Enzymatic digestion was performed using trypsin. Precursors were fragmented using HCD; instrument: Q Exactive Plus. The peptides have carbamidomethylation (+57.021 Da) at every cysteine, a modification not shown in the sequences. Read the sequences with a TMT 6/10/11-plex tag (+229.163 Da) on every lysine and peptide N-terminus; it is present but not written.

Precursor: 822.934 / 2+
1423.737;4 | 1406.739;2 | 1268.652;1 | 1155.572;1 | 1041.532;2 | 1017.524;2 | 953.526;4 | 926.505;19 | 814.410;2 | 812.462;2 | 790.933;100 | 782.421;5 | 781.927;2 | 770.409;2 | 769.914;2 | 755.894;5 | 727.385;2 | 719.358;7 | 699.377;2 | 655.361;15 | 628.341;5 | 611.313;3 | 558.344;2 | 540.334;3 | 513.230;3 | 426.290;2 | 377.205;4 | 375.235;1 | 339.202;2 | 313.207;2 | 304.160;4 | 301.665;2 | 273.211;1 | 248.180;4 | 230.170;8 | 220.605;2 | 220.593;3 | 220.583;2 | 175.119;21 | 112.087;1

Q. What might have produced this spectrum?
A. M[Oxidation]LNN[Deamidated]NLAPLQDR
Confidence in the match: 99%

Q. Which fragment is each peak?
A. y1 at 175.119 | y5 at 628.341 | y6 at 699.377 | y7 at 812.462 | y8 at 926.505 | y9 at 1041.532 | y10 at 1155.572 | y11 at 1268.652 | b1 at 377.205 | b4 at 719.358 | b7 at 1017.524 | y5-NH3 at 611.313 | b2-CH4SO at 426.290 | b3-CH4SO at 540.334 | b4-CH4SO at 655.361 | b7-CH4SO at 953.526 | b11-CH4SO at 1406.739 | prec-CH4SO²⁺ at 790.933 | int PLQ at 339.202 | R-NH3 immonium at 112.087 | intact tag at 230.170

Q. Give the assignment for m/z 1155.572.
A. The ion observed at m/z 1155.572 is y10. It represents the last 10 residues (NNNLAPLQDR), charge 1+.

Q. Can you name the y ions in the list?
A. y1, y5, y6, y7, y8, y9, y10 and y11.